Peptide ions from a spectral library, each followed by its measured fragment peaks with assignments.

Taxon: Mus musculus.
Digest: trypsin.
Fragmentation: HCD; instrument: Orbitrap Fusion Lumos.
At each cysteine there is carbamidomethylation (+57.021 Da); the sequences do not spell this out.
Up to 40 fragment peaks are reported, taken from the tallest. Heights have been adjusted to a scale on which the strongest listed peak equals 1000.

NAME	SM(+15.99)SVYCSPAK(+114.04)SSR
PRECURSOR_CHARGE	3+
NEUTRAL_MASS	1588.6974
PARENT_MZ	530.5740
m/z,intensidade,atribuição
136.0390,96,
136.0749,189,imm Y
137.0470,43,
143.0811,99,
154.0493,210,
159.1119,92,
171.0749,90,b2-CH4SO
175.1183,73,y1
181.0967,57,
200.0369,110,
235.0744,270,b2
304.0945,85,b3-H2O
322.1047,62,b3
324.1003,97,YC internal
349.1825,181,y3
375.1682,59,
380.1683,28,
380.2083,526,y6^2
398.8452,56,
403.1651,90,b4-H2O
421.1789,70,b4
423.7228,70,y7^2
438.8269,76,
503.7377,106,y8^2
566.2270,49,b5-H2O
585.2681,267,y9^2
591.3216,194,y4
592.3167,49,
662.3562,154,y5
706.3039,61,
759.4112,1000,y6
846.4429,504,y7
1006.4708,283,y8
1169.5286,154,y9
Confidence: 99%